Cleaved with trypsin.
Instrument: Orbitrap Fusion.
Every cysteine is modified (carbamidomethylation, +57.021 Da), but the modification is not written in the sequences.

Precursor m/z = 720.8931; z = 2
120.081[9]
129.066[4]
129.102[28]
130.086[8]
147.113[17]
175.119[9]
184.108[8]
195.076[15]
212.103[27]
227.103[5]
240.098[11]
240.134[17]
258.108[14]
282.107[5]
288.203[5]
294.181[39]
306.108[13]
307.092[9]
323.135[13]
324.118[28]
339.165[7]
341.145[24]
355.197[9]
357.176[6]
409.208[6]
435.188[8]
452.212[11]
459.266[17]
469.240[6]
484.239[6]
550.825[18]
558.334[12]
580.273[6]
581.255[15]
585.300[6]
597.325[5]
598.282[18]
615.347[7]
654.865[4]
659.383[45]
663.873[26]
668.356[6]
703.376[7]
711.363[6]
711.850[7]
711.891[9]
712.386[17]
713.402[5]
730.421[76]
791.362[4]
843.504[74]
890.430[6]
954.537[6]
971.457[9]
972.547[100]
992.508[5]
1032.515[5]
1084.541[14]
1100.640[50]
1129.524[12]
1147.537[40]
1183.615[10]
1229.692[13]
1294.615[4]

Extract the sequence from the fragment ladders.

The precursor, m/z 720.8931 with charge state 2+, has neutral mass 1439.772 Da.

For the y series, read from the C-terminus and start from water plus a proton (19.018):
y1 175.119: +156.101 = R
y? 459.266: +284.147 = tentatively F + H, or Q + R, order unknown
y? 558.334: +99.068 = V
y? 659.383: +101.049 = T
y? 730.421: +71.038 = A
y? 843.504: +113.083 = L/I
y? 972.547: +129.043 = E
y? 1100.640: +128.093 = K
y? 1229.692: +129.052 = E
Subtracting the last y ion from MH+: 211.09 = tentatively N + P, order unknown

b series, reading in from the N-terminus, initial value a proton (1.007):
b2 212.103: +211.096 = tentatively N + P, order unknown
b3 341.145: +129.042 = E
b4 469.240: +128.095 = K
b5 598.282: +129.042 = E
b6 711.363: +113.081 = L/I

These singly charged ions give only part of the sequence: (211.096 Da)EKELATV(284.147 Da)R. Mass does not tell L from I, so L stands for either.

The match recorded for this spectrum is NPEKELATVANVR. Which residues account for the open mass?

NP accounts for the 211.096 gap (calc. 211.096).
ANV accounts for the 284.147 gap (calc. 284.148).
Peptide mass: 1439.773 Da (calculated).

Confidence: 99%
Interpreted peaks:
y1 175.119
a2 184.108
b2-NH3 195.076
b2 212.103
int PE 227.103
b3-H2O 323.135
b3-NH3 324.118
b3 341.145
int PEK 355.197
b4-NH3 452.212
y4 459.266
b4 469.240
int PEKE 484.239
y10++ 550.825
y5 558.334
b5-H2O 580.273
b5-NH3 581.255
int PEKEL 597.325
b5 598.282
y11++ 615.347
y12-H2O++ 654.865
y6 659.383
y12++ 663.873
b6 711.363
precursor-H2O++ 711.891
precursor-NH3++ 712.386
y7 730.421
y8 843.504
y9-H2O 954.537
y9 972.547
y10 1100.640
y11 1229.692